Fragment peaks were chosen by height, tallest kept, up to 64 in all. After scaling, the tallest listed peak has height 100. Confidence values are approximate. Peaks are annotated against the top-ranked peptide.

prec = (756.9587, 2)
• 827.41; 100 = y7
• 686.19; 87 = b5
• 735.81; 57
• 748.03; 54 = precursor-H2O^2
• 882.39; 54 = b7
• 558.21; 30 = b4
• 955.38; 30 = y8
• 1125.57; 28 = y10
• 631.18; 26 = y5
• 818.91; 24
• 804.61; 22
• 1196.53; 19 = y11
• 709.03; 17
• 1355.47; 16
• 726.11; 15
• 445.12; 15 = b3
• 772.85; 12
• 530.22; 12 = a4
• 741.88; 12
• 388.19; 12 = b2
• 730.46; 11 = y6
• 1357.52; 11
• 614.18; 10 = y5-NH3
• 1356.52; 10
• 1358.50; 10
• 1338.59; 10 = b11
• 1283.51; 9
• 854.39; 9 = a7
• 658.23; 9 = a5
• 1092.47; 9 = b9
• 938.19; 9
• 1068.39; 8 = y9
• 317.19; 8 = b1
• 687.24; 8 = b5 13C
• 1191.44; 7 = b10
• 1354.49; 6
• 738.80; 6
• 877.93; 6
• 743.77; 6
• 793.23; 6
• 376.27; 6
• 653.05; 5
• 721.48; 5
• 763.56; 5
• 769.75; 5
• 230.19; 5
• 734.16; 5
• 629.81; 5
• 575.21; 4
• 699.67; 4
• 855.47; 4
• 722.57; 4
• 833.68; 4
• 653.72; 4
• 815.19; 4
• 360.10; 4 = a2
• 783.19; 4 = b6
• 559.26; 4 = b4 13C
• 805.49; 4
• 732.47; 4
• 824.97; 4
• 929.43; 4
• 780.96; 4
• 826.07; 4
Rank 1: (+229.16)-SAGLQPVPIVFR (0.99)
Formula: C68[13C]4H118N17[15N]O17 | Monoisotopic mass: 1511.9027 Da | Precursor error: +0.1 ppm | Share of listed intensity explained: 62% | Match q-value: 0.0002 | From protein: Pyruvate dehydrogenase E1 component subunit beta, mitochondrial (Pdhb, Q9D051) | Neutral mass: 1511.903 Da | Order not shown by the fragments: P8-I9

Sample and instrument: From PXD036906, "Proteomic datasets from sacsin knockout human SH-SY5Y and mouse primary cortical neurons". Sampled organism(s): Mus musculus. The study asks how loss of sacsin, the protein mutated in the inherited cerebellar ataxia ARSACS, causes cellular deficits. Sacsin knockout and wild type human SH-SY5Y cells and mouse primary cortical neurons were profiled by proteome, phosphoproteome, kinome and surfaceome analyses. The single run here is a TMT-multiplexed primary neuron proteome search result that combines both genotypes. Peptides were generated by digestion with trypsin. Fragmented by CID. Fragments were measured at unit resolution, so match them within 0.5 m/z.